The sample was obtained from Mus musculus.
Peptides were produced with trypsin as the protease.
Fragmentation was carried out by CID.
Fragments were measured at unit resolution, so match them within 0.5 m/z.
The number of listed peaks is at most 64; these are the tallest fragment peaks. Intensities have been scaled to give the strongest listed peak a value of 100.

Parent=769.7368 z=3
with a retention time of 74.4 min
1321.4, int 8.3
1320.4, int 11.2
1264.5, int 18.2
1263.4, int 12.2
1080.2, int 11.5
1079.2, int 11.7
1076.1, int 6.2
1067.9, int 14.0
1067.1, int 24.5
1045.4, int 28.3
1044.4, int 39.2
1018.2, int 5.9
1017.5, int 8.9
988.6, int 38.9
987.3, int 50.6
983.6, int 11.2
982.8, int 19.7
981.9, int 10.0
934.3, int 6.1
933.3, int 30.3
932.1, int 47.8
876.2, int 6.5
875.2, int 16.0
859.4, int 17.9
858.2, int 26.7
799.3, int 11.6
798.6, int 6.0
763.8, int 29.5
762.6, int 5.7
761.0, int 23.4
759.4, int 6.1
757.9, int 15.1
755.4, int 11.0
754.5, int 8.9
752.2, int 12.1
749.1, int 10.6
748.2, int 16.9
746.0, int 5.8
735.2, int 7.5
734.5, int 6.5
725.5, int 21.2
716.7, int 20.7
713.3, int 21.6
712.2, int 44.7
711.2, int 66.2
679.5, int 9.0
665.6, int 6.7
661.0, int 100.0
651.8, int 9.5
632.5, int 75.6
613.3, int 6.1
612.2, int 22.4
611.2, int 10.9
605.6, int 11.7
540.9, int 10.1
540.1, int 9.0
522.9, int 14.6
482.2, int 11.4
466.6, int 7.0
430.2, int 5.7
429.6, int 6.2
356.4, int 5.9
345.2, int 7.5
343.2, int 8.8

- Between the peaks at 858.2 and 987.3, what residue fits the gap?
  Measured gap 129.1 versus residue mass 129.0: a match to glutamate (E).

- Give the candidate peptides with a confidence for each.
  1. (tmt)-LPTAVFEGPSFGYTEHAVR: near certain

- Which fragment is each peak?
  345.2 -> y3, 466.6 -> y8^2, 482.2 -> y4, 540.1 -> y9^2, 605.6 -> b10-18^2, 611.2 -> y5, 612.2 -> b4, 613.3 -> b4+i, 632.5 -> y11^2, 661.0 -> y12^2, 711.2 -> b5, 712.2 -> y6, 713.3 -> y6+i, 725.5 -> y13^2, 763.8 -> p-18^3, 798.6 -> y14^2, 858.2 -> b6, 859.4 -> b6+i, 875.2 -> y7, 876.2 -> y7+i, 932.1 -> y8, 933.3 -> y8+i, 981.9 -> b16^2, 982.8 -> y18^2, 987.3 -> b7, 1017.5 -> b17^2, 1044.4 -> b8, 1045.4 -> b8+i, 1067.1 -> b18^2, 1079.2 -> y9, 1263.4 -> y11, 1320.4 -> y12, 1321.4 -> y12+i